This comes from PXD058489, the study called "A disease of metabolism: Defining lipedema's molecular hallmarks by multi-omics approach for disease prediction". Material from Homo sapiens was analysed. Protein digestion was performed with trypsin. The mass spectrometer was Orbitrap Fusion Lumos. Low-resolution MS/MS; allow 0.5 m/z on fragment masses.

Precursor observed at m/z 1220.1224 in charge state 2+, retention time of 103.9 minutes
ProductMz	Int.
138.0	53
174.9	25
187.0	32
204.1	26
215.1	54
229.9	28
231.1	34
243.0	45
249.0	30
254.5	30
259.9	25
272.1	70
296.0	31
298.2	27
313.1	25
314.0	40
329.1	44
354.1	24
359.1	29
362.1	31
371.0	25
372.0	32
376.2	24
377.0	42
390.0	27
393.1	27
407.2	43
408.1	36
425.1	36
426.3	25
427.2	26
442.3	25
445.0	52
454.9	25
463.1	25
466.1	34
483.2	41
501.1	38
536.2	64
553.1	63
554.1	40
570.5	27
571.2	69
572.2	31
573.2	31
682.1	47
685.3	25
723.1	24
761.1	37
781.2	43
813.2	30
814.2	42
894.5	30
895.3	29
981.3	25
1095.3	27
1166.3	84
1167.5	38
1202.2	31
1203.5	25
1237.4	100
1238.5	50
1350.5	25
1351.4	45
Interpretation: TLM[Oxidation]TQIDGVNLAANSLVESGHPR, probability 99%
Molecular formula: C102H171N31O36S; Precursor mass error: +3.2 ppm; From protein: Spectrin beta chain, erythrocytic (SPTB, P11277); Location: 899-921; Species: Homo sapiens
Fragment ions:
m/z 174.9: y1
m/z 187.0: a2
m/z 215.1: b2
m/z 272.1: y2
m/z 362.1: b3
m/z 445.0: b4-H2O
m/z 463.1: b4
m/z 466.1: y4
m/z 553.1: y5
m/z 573.2: b5-H2O
m/z 682.1: y6
m/z 781.2: y7
m/z 894.5: y8
m/z 981.3: y9
m/z 1095.3: y10
m/z 1166.3: y11
m/z 1167.5: y11 M+1
m/z 1237.4: y12
m/z 1238.5: y12 M+1
m/z 1350.5: y13